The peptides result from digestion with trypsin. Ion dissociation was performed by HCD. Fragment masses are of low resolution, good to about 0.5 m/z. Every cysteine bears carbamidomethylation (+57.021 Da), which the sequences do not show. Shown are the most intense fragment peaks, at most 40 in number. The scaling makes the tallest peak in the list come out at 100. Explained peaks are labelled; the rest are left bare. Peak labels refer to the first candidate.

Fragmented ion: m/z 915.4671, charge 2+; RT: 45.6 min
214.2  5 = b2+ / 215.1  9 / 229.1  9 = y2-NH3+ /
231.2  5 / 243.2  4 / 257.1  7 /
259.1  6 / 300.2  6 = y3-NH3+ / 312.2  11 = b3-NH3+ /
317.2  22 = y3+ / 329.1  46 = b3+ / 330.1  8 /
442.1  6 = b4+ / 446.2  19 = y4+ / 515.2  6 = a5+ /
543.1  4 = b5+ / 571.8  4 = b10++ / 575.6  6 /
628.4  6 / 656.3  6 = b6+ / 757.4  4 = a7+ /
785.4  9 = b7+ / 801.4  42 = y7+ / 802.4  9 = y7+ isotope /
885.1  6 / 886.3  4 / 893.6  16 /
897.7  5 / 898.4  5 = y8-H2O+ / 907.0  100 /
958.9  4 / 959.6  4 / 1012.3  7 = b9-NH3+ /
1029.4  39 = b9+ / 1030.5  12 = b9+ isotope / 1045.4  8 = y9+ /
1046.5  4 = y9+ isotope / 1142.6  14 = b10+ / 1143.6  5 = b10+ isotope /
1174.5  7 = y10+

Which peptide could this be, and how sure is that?
1) RGDITIEEDLIEEAAR - 99%